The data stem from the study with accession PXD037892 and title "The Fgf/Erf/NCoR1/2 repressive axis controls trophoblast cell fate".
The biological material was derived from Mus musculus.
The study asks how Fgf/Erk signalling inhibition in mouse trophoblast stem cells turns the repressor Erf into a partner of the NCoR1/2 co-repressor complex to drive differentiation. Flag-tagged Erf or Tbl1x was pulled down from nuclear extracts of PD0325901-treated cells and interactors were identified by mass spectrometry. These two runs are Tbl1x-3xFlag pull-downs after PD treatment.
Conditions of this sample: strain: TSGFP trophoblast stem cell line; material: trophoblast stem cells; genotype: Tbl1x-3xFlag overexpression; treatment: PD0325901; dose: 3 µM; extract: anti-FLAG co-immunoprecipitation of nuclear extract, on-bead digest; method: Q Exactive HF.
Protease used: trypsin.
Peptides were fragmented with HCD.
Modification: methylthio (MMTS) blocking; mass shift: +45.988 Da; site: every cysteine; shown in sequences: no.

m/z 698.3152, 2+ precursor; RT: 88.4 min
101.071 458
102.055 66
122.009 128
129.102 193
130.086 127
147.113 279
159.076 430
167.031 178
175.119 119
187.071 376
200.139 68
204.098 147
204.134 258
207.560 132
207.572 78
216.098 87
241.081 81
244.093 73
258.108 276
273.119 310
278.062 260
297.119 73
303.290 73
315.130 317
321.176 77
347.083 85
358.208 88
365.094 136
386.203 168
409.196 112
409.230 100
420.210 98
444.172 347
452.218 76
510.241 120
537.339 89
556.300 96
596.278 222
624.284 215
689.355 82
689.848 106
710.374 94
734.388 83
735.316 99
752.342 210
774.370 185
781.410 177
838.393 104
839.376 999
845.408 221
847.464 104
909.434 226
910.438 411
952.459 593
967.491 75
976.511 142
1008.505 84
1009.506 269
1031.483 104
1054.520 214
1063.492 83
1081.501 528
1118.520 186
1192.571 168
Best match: DAQELSQNTCIK, probability 0.99
PTMs: only the fixed ones | Chemical formula: C55H94N16O22S2 | Precursor mass error: -0.8 ppm | Explained intensity: 53% | Bond coverage: 9 of 11 | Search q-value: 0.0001 | Protein: Nucleolar RNA helicase 2 (Ddx21, Q9JIK5) | Taxon: Mus musculus | Stretches of unproven order: D1-A2, C10-I11
Fragment annotation:
839.376 → y7
952.459 → y8
1081.501 → y9
101.071 → Q immonium
159.076 → a2
187.071 → b2
444.172 → b4
315.130 → b3
147.113 → y1
258.108 → internal QE
596.278 → y10-H2O++
624.284 → y5
752.342 → y6
129.102 → y1-H2O
365.094 → internal NTC
130.086 → y1-NH3
510.241 → y4
409.196 → y3
735.316 → y6-NH3
216.098 → internal SQ
347.083 → internal NTC-H2O
1063.492 → y9-H2O
297.119 → b3-H2O
102.055 → E immonium